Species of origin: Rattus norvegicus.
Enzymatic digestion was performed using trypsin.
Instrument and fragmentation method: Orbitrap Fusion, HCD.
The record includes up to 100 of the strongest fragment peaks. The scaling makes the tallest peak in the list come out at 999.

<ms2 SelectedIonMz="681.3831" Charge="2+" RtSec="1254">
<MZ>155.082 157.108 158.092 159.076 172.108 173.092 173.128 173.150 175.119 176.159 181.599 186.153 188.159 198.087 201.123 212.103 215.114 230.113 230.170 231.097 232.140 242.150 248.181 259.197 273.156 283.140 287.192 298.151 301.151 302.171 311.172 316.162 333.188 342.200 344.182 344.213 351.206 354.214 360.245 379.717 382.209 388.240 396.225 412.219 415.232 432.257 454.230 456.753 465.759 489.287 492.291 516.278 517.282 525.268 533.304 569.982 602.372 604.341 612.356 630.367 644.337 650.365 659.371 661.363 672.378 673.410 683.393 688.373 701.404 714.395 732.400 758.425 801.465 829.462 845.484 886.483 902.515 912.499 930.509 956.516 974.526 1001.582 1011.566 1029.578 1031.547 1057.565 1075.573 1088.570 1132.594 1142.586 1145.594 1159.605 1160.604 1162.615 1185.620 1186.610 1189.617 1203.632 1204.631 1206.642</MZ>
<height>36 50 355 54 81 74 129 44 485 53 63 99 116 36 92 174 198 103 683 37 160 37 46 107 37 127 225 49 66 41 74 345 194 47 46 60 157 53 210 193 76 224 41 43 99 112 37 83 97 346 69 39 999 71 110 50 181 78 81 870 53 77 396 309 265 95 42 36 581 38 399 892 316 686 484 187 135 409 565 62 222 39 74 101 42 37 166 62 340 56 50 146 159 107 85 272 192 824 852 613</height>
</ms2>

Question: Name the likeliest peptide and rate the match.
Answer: (tmt)-GTELAGATVTGR
Probability: 0.99

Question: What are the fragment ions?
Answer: {"y1": 175.119, "y2": 232.140, "y3": 333.188, "y4": 432.257, "y5": 533.304, "y6": 604.341, "y7": 661.363, "y8": 732.400, "y9": 845.484, "y10": 974.526, "y11": 1075.573, "b1": 287.192, "b2": 388.240, "b3": 517.282, "b4": 630.367, "b5": 701.404, "b6": 758.425, "b7": 829.462, "b8": 930.509, "b9": 1029.578, "y1-H2O": 157.108, "y1-NH3": 158.092, "y2-NH3": 215.114, "y3-NH3": 316.162, "y4-NH3": 415.232, "y5-NH3": 516.278, "y7-NH3": 644.337, "y8-H2O": 714.395, "y10-H2O": 956.516, "y11-H2O": 1057.565, "b4-H2O": 612.356, "b5-H2O": 683.393, "b8-H2O": 912.499, "b9-H2O": 1011.566, "a1": 259.197, "a2": 360.245, "a3": 489.287, "a4": 602.372, "a5": 673.410, "a7": 801.465, "a8": 902.515, "a9": 1001.582, "prec-H2O²⁺": 672.378, "internal-AT-H2O": 155.082, "internal-TG": 159.076, "internal-AT": 173.092, "internal-TV-CO": 173.128, "internal-TV": 201.123, "internal-GAT-H2O": 212.103, "internal-GAT": 230.113, "internal-TE": 231.097, "internal-LAG": 242.150, "internal-AGAT": 301.151, "internal-TVT": 302.171, "internal-TEL": 344.182, "whole tag": 230.170}

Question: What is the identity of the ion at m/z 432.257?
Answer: Peak at m/z 432.257, assigned y4: the last 4 residues (VTGR), charge 1+.